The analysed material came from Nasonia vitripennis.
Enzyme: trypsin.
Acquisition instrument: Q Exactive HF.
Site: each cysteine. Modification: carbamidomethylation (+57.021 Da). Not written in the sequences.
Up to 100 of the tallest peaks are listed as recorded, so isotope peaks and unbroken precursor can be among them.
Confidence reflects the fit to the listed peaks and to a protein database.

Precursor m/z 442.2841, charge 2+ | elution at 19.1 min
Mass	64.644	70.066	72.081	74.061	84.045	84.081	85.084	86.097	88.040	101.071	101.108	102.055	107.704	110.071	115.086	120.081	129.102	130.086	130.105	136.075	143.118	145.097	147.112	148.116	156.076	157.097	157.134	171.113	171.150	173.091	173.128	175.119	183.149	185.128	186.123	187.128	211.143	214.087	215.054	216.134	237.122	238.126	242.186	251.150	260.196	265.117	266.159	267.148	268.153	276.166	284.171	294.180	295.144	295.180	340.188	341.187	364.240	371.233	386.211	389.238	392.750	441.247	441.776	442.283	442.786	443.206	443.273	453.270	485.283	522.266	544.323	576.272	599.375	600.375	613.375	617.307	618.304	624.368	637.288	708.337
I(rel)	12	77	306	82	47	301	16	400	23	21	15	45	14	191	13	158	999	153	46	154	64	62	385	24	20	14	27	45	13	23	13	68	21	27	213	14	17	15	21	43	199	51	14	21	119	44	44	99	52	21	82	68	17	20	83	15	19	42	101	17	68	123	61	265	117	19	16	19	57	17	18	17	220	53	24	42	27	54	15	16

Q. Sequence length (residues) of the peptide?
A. It contains 8 residues.

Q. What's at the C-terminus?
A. It is lysine (K).

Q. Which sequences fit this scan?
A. VGKPIEIK
Confidence: very likely

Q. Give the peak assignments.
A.
129.10,a2
86.10,immonium L/I
147.11,y1
72.08,immonium V
84.08,immonium K-NH3
442.28,parent^2
599.38,y5
186.12,internal GK
130.09,y1-NH3
260.20,y2
442.79,parent^2+i
340.19,internal PIE
70.07,immonium P
392.75,y7^2
624.37,b6
600.38,y5+i
84.05,immonium E-H2O
130.11,a2+i
102.06,immonium E
148.12,y1+i
183.15,internal PI-CO
364.24,y6^2
453.27,internal PIEI
389.24,y3
211.14,internal PI
85.08,immonium K-NH3+i
101.11,immonium K
157.10,b2
242.19,y2-H2O
187.13,internal GK+i

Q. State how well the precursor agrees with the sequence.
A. Compared with the calculated m/z (442.2842), the error amounts to -0.2 ppm.

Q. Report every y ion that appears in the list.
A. y1, y2, y3, y5, y6 and y7.

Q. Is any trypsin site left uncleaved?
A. No.